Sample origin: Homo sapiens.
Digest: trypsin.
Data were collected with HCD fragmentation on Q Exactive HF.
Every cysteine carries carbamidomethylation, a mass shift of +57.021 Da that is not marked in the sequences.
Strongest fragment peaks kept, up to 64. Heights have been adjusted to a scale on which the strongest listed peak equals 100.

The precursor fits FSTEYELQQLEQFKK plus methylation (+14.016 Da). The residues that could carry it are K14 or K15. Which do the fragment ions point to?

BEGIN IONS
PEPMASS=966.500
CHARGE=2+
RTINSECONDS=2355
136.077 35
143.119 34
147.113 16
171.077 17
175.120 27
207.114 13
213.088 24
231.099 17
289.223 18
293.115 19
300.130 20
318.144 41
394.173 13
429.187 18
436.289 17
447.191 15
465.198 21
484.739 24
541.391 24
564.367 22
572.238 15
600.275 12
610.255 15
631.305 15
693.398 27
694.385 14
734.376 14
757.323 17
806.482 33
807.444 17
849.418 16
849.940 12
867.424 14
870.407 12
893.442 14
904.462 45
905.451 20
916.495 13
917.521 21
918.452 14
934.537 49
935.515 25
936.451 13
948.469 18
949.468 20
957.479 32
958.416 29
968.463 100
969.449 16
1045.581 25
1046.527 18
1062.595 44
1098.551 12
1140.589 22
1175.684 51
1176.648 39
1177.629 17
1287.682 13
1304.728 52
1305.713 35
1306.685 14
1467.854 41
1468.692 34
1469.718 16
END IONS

So it is K14: FSTEYELQQLEQFK(+14.02)K. The ions y1 at 147.113 and b14++ at 893.442 fit K14 and not K15.

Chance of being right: 0.85
Ion assignments: 136.077 (imm. Y), 147.113 (y1), 207.114 (a2), 289.223 (y2), 318.144 (b3-H2O), 436.289 (y3), 447.191 (b4-H2O), 465.198 (b4), 610.255 (b5-H2O), 693.398 (y5), 806.482 (y6), 893.442 (b14++), 917.521 (y7-NH3), 934.537 (y7), 957.479 (p-H2O++), 1045.581 (y8-NH3), 1062.595 (y8), 1175.684 (y9), 1287.682 (y10-NH3), 1304.728 (y10)